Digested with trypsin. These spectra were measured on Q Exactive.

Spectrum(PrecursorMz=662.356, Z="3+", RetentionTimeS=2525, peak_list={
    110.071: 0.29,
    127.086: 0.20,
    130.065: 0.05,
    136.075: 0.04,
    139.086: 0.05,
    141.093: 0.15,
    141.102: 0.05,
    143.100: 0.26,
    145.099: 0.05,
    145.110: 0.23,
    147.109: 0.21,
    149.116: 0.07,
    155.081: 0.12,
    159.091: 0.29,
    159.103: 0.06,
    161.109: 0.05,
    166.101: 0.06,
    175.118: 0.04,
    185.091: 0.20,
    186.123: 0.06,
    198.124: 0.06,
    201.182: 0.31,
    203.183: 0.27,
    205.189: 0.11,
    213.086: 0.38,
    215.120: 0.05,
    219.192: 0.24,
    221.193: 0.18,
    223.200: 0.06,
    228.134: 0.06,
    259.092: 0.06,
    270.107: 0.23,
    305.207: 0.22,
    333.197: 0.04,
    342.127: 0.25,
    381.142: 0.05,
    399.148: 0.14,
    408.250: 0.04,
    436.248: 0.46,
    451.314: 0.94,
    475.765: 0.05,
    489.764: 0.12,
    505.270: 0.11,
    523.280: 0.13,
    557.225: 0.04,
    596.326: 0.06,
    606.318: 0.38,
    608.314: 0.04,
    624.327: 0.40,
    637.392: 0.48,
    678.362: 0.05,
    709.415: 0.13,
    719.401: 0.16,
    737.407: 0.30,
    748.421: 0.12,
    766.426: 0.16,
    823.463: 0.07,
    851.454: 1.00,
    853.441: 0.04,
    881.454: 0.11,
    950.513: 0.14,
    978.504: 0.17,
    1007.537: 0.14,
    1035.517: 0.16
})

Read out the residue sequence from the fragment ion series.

Neutral mass 1984.046 Da (precursor m/z 662.356, 3+).

y ladder as read from the C-terminus, with water plus a proton (19.018) as the base:
y1 451.314: +432.296 = K(+304.21)
y2 637.392: +186.078 = W
y3 766.426: +129.034 = E
y4 881.454: +115.028 = D
y5 978.504: +97.050 = P
y6 1035.517: +57.013 = G
Last y ion to whole peptide (MH+): 949.54 = residues left unassigned

b series, reading in from the N-terminus, initial value a proton (1.007):
b1 436.248: +435.241 = M with the terminal +304.21
b2 523.280: +87.032 = S
b3 624.327: +101.047 = T
b4 737.407: +113.080 = L/I
b5 851.454: +114.047 = N
b6 950.513: +99.059 = V
b7 1007.537: +57.024 = G

The peptide comes out as [iTRAQ8plex]-MSTLNVGPDEWK[iTRAQ8plex], calculated mass 1984.055 Da. These steps cannot tell L from I.

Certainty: 99%
Ion assignments: [(127.086, "internal GP-CO"), (155.081, "internal GP"), (159.091, "imm(W)"), (185.091, "internal PD-CO"), (213.086, "internal PD"), (228.134, "internal LN"), (270.107, "internal GPD"), (305.207, "whole tag"), (342.127, "internal PDE"), (399.148, "internal GPDE"), (408.250, "a1"), (436.248, "b1"), (451.314, "y1"), (489.764, "y5^2+"), (505.270, "b2-H2O"), (523.280, "b2"), (596.326, "a3"), (606.318, "b3-H2O"), (624.327, "b3"), (637.392, "y2"), (709.415, "a4"), (719.401, "b4-H2O"), (737.407, "b4"), (748.421, "y3-H2O"), (766.426, "y3"), (851.454, "b5"), (881.454, "y4"), (950.513, "b6"), (978.504, "y5"), (1007.537, "b7"), (1035.517, "y6")]